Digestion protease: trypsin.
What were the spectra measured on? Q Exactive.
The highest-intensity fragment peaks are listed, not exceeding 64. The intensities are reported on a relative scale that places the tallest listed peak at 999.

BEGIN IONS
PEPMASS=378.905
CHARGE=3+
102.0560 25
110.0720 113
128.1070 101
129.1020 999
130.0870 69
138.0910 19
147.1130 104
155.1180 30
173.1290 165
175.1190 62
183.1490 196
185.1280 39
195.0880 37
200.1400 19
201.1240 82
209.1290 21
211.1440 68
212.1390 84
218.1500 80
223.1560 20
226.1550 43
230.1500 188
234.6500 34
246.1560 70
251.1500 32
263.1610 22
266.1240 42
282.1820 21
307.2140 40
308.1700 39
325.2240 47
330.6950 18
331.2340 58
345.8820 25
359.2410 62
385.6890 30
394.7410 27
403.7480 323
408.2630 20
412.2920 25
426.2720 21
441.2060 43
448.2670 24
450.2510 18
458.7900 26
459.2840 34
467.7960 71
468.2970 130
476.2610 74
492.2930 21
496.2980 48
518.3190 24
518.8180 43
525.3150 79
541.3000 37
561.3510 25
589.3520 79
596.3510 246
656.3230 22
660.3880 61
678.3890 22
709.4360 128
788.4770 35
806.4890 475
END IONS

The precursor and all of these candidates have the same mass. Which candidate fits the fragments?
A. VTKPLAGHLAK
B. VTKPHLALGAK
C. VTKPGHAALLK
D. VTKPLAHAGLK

Option A.

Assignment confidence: 99%
Peaks accounted for: 129.1020 [y1-H2O+]; 806.4890 [y8+]; 403.7480 [y8++]; 596.3510 [y6+]; 183.1490 [int PL-CO]; 230.1500 [int TK]; 173.1290 [a2+]; 468.2970 [y4+]; 709.4360 [y7+]; 110.0720 [immonium H]; 147.1130 [y1+]; 212.1390 [int TK-H2O]; 201.1240 [b2+]; 218.1500 [y2+]; 525.3150 [y5+]; 476.2610 [int PLAGH]; 467.7960 [y9++]; 130.0870 [y1-NH3+]; 211.1440 [int PL]; 331.2340 [y3+]; 226.1550 [int KP]; 266.1240 [int AGH]; 308.1700 [int GHL]; 185.1280 [int LA]; 195.0880 [int GH]; 234.6500 [y4++]; 459.2840 [b9++]; 251.1500 [int HL]; 345.8820 [y10+++]; 518.3190 [y10++]; 263.1610 [y5++]; 282.1820 [int PLA]; 426.2720 [b4+]; 223.1560 [int HL-CO]; 408.2630 [b4-H2O+]; 200.1400 [y2-H2O+]